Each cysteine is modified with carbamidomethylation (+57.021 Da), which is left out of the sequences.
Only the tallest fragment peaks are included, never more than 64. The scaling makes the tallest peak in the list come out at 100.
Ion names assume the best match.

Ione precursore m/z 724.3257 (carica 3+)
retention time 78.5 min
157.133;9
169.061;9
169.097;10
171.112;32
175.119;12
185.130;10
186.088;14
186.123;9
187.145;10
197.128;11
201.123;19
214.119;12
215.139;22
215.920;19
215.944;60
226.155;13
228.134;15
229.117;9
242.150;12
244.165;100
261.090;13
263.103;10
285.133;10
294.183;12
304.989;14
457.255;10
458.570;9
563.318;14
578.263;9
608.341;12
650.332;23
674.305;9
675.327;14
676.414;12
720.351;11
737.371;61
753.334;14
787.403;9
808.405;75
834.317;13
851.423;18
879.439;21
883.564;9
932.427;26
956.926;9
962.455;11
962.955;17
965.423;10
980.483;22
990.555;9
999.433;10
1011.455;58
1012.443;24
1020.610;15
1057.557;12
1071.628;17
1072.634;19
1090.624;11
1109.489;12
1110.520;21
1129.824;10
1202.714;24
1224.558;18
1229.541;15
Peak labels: 294.183 -> y2, 608.341 -> y5, 737.371 -> y6, 851.423 -> y7, 1011.455 -> y8, 1110.520 -> y9, 1224.558 -> y10, 186.088 -> b2, 834.317 -> b7, 720.351 -> y6-NH3, 169.061 -> b2-NH3
Putative peptide: GQCDMELINVCNENSLFK (almost certain)
Cleavages seen: 9 of 17

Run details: Digested with trypsin. Acquisition details: instrument Q Exactive HF-X, fragmentation HCD.